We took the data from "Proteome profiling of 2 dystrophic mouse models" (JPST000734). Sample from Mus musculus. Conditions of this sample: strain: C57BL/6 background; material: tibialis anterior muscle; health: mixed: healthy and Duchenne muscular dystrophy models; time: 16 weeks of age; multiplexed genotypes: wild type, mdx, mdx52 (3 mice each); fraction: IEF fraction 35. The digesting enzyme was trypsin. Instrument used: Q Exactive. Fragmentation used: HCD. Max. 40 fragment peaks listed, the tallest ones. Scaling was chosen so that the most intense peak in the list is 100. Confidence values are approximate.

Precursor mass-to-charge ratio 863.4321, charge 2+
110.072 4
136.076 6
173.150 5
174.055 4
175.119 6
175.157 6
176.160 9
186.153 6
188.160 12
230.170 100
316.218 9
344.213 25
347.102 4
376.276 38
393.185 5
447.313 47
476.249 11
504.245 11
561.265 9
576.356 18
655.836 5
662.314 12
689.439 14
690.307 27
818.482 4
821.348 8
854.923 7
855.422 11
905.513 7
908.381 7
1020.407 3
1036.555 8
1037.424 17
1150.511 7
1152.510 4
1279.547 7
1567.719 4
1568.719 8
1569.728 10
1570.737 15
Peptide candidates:
1. (tmt)-NC(cam)GEMSEIEAK(tmt): almost certain, 99%
Modifications: a TMT 6/10/11-plex tag on the N-terminus, carbamidomethylation on C2 and a TMT 6/10/11-plex tag on K11 | Chemical formula: C65[13C]8H122N16[15N]2O25S2 | Monoisotopic mass: 1724.8479 Da | Matched intensity: 78% | Bond coverage: 10 of 10 | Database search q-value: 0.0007 | Protein match: Talin-2 (Tln2, Q71LX4) | Species: Mus musculus
Explained peaks: 230.170 (whole tag) | 316.218 (a1) | 344.213 (b1) | 347.102 (internal-C(cam)GE) | 376.276 (y1) | 447.313 (y2) | 476.249 (a2) | 504.245 (b2) | 561.265 (b3) | 576.356 (y3) | 662.314 (a4) | 689.439 (y4) | 690.307 (b4) | 818.482 (y5) | 821.348 (b5) | 854.923 (precursor-17^2) | 855.422 (precursor-17^2 13C) | 905.513 (y6) | 908.381 (b6) | 1036.555 (y7) | 1037.424 (b7) | 1150.511 (b8) | 1279.547 (b9)